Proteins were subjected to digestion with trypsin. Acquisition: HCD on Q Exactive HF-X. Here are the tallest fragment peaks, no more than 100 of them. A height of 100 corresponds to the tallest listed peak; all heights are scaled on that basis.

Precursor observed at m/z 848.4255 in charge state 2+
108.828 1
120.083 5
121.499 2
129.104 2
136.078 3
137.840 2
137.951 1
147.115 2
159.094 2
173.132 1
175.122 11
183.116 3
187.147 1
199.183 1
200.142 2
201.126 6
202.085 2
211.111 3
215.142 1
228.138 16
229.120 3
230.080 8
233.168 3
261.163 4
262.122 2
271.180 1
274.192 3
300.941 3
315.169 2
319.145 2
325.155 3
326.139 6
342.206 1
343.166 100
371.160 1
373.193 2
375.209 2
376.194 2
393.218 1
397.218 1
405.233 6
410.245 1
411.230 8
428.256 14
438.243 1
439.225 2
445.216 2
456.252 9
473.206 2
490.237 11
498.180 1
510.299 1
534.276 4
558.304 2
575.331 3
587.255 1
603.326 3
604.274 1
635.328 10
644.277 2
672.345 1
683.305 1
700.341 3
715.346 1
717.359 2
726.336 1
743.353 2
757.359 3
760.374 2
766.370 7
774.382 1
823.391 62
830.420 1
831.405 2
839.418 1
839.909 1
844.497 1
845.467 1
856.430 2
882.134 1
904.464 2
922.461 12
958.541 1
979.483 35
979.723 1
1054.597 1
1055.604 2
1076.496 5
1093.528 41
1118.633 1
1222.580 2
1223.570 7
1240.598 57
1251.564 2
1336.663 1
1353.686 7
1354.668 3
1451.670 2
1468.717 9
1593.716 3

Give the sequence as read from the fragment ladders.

Since the precursor at m/z 848.4255 has charge 2+, its neutral mass is 1694.836 Da.

y series, reading in from the C-terminus, initial value water plus a proton (19.018):
y1 175.122: +156.104 = R
y2 274.192: +99.070 = V
y3 405.233: +131.041 = M
y4 534.276: +129.043 = E
y5 635.328: +101.052 = T
y6 766.370: +131.042 = M
y7 823.391: +57.021 = G
y8 922.461: +99.070 = V
y9 979.483: +57.022 = G
y10 1093.528: +114.045 = N
y11 1240.598: +147.070 = F
y12 1353.686: +113.088 = L/I
y13 1468.717: +115.031 = D
Delta (MH+ - last y): 227.13 = a gap that may be A + R, or L/I + N, or Q + V (this step gives no order)

Stepping through the b ions from the N-terminus, beginning from a proton (1.007):
b2 228.138: +227.131 = a gap that may be A + R, or L/I + N, or Q + V (this step gives no order)
b3 343.166: +115.028 = D
b4 456.252: +113.086 = L/I
b5 603.326: +147.074 = F
b7 774.382: +171.056 = a gap that may be G + N (this step gives no order)

Together the steps give (227.131 Da)DLFNGVGMTEMVR, with each open stretch written as its mass. Leu and Ile weigh the same, so both are written L.

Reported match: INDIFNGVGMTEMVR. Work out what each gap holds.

Gap 227.131 -> IN (227.127)
Whole peptide: calculated 1694.812 Da, measured 1694.836.

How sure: 99%
Explained peaks:
175.122,y(1)+
274.192,y(2)+
405.233,y(3)+
534.276,y(4)+
635.328,y(5)+
766.370,y(6)+
823.391,y(7)+
922.461,y(8)+
979.483,y(9)+
1093.528,y(10)+
1240.598,y(11)+
1353.686,y(12)+
1468.717,y(13)+
228.138,b(2)+
343.166,b(3)+
456.252,b(4)+
603.326,b(5)+
774.382,b(7)+
1076.496,y(10)-NH3+
1222.580,y(11)-H2O+
1223.570,y(11)-NH3+
1336.663,y(12)-NH3+
211.111,b(2)-NH3+
325.155,b(3)-H2O+
326.139,b(3)-NH3+
438.243,b(4)-H2O+
439.225,b(4)-NH3+
700.341,b(6)-NH3+
757.359,b(7)-NH3+
856.430,b(8)-NH3+
200.142,a(2)+
315.169,a(3)+
428.256,a(4)+
575.331,a(5)+
839.418,parent-H2O++
839.909,parent-NH3++
201.126,internal-DI-CO
202.085,internal-ND-CO
229.120,internal-DI
230.080,internal-ND
233.168,internal-IF-CO
261.163,internal-IF
262.122,internal-FN
319.145,internal-FNG
375.209,internal-IFN
376.194,internal-DIF
490.237,internal-NDIF
120.083,immonium F